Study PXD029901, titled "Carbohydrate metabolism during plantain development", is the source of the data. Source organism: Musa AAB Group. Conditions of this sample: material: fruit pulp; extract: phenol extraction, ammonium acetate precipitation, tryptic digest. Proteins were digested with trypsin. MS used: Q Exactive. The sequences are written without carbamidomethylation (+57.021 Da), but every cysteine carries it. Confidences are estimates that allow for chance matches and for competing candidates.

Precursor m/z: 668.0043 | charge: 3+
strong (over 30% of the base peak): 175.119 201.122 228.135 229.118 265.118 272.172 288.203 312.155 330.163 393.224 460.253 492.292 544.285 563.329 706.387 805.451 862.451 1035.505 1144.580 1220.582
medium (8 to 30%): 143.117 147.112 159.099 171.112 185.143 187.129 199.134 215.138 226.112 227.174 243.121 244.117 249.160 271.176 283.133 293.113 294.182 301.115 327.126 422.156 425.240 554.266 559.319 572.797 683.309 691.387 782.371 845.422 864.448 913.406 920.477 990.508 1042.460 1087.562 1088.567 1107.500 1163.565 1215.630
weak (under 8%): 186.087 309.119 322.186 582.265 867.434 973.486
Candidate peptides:
1. DLTIENTAGPQGNQAVAFR (0.99)
Modified residues: none | Theoretical neutral mass: 2000.9916 Da | Error: -0.2 ppm | Backbone bonds with an ion: 13 of 18 | Precursor neutral mass: 2000.991 Da
Interpreted peaks:
a_2: 201.122
y_8: 862.451
y_5: 563.329
y_3: 393.224
b_3-H2O: 312.155
b_2: 229.118
y_4: 492.292
y_1: 175.119
b_3: 330.163
y_10++: 544.285
y_11: 1144.580
b_4-H2O: 425.240
y_6: 691.387
internal-AV: 171.112
internal-LT: 215.138
y_11++: 572.797
y_9: 990.508
internal-AV-CO: 143.117
y_10: 1087.562
y_8-NH3: 845.422
y_12: 1215.630
internal-QG: 186.087
y_9-NH3: 973.486
y_2: 322.186